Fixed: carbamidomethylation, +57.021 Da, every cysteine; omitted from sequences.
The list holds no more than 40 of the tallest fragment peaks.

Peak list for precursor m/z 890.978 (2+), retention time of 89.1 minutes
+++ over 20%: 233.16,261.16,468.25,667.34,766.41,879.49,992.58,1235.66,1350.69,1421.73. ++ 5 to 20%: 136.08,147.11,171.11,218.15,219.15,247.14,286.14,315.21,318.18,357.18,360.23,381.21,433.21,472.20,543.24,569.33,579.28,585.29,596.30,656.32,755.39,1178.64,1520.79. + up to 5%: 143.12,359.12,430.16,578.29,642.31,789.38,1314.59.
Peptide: LFVADGGELLVAQSYAK
Reliability: very high
Formula: C82H129N19O25
Matched intensity: 91%
Bonds covered: 14 of 16
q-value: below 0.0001
Measured neutral mass: 1779.941 Da
Assignments: 136.08 immonium Y, 143.12 VA-CO internal, 147.11 y1, 171.11 VA internal, 218.15 y2, 219.15 FV-CO internal, 233.16 a2, 247.14 FV internal, 261.16 b2, 286.14 VAD internal, 318.18 FVA internal, 357.18 GGEL internal, 359.12 DGGE internal, 360.23 b3, 381.21 y3, 433.21 FVAD internal, 468.25 y4, 578.29 y5-H2O, 579.28 y5-NH3, 596.30 y5, 667.34 y6, 766.41 y7, 789.38 b8, 879.49 y8, 992.58 y9, 1178.64 y11, 1235.66 y12, 1350.69 y13, 1421.73 y14, 1520.79 y15

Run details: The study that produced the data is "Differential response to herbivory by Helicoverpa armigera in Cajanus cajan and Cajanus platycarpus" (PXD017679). Species sampled: Cajanus cajan. The sample: material: leaf. Protease for the digest: trypsin. Acquisition instrument: Q Exactive HF.